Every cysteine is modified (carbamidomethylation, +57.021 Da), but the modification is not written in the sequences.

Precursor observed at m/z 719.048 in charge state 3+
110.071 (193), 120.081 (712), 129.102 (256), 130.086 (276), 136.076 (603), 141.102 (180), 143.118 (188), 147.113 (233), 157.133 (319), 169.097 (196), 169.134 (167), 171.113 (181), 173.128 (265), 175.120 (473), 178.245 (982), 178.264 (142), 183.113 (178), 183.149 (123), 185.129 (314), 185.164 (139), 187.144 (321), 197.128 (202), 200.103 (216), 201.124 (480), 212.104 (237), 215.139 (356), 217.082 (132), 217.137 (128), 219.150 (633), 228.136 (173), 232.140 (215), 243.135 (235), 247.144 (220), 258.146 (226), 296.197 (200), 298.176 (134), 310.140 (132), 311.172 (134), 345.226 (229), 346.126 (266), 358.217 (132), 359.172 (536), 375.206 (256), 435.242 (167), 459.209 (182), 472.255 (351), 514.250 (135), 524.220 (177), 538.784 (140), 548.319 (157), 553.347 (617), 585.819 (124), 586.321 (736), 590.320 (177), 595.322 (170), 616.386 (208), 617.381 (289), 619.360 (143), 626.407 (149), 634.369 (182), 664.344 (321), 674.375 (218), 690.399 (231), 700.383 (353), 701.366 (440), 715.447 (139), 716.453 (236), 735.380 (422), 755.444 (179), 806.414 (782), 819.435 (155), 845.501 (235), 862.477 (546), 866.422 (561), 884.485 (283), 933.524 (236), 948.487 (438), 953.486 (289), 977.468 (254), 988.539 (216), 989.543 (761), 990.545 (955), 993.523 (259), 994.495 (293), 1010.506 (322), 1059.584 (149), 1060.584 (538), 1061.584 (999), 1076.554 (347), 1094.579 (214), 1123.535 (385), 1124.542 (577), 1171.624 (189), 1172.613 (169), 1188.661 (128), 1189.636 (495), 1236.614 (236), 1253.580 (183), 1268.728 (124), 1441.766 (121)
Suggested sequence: RPVTVPPDMTIEEAALLM[Oxidation]R [99%]
Modified residues: oxidation on M18 | Formula: C93H159N25O29S2 | Share of listed intensity explained: 20% | Bonds covered: 11 of 18 | Precursor neutral mass: 2154.122 Da | Stretches of unproven order: R1-V5, P6-D8, L17-M18
Interpreted peaks:
| m/z | ion |
|---|---|
| 175.120 | y_1 |
| 435.242 | y_3 |
| 538.784 | b_10-H2O++ |
| 548.319 | y_4 |
| 553.347 | b_5 |
| 595.322 | b_11-H2O++ |
| 619.360 | y_5 |
| 690.399 | y_6 |
| 755.444 | y_7-CH4SO |
| 819.435 | y_7 |
| 862.477 | b_8 |
| 884.485 | y_8-CH4SO |
| 948.487 | y_8 |
| 993.523 | b_9 |
| 1061.584 | y_9 |
| 1076.554 | b_10-H2O |
| 1094.579 | b_10 |
| 1189.636 | b_11-H2O |
Likely interfering peptide: LAENGFAAGFDLGR/2 at m/z 719.36, with b_2 185.129, y_2 232.140, y_3 345.226, y_6 664.344, y_7 735.380, y_8 806.414, y_9 953.486, y_10 1010.506

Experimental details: The sample was obtained from Moorella thermoacetica ATCC 39073. Experimental condition: strain: ATCC 39073. The sample was digested using trypsin. Fragmentation was carried out by HCD, with Orbitrap Fusion Lumos as the instrument.